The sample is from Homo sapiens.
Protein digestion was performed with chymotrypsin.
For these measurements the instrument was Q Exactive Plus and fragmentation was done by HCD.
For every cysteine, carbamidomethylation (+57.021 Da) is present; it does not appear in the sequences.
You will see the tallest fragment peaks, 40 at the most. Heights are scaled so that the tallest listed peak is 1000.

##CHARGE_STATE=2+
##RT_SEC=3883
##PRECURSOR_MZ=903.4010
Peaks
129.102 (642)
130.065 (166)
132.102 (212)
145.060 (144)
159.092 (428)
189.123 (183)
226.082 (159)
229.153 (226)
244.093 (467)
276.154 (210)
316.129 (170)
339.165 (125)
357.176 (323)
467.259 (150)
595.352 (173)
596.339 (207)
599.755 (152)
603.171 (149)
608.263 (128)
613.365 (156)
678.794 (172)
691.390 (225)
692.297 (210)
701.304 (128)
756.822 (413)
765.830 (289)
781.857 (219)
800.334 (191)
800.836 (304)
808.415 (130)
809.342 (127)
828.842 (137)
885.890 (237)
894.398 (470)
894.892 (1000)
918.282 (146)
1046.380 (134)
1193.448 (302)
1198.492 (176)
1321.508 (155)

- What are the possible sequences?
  {"QDIKKPDCDDWESGL": 0.99}

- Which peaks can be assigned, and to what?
  132.102 [y1]; 145.060 [int. SG]; 159.092 [Imm-W]; 189.123 [y2]; 226.082 [b2-H2O]; 244.093 [b2]; 276.154 [y3]; 316.129 [int. WE]; 339.165 [b3-H2O]; 357.176 [b3]; 467.259 [b4-H2O]; 595.352 [b5-H2O]; 596.339 [b5-NH3]; 599.755 [b10-NH3++]; 603.171 [int. PDCDD]; 608.263 [b10++]; 613.365 [b5]; 692.297 [b11-H2O++]; 701.304 [b11++]; 756.822 [b12-H2O++]; 765.830 [b12++]; 781.857 [y13++]; 800.334 [b13-H2O++]; 800.836 [b13-NH3++]; 808.415 [b7-NH3]; 809.342 [b13++]; 828.842 [b14-H2O++]; 894.398 [precursor-H2O++]; 894.892 [precursor-NH3++]; 1193.448 [y10]; 1198.492 [b10-NH3]

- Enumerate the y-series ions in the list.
  y1, y2, y3, y10 and y13.

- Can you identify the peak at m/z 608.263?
  The signal at m/z 608.263 corresponds to b10++, namely the first 10 residues (QDIKKPDCDD), charge 2+.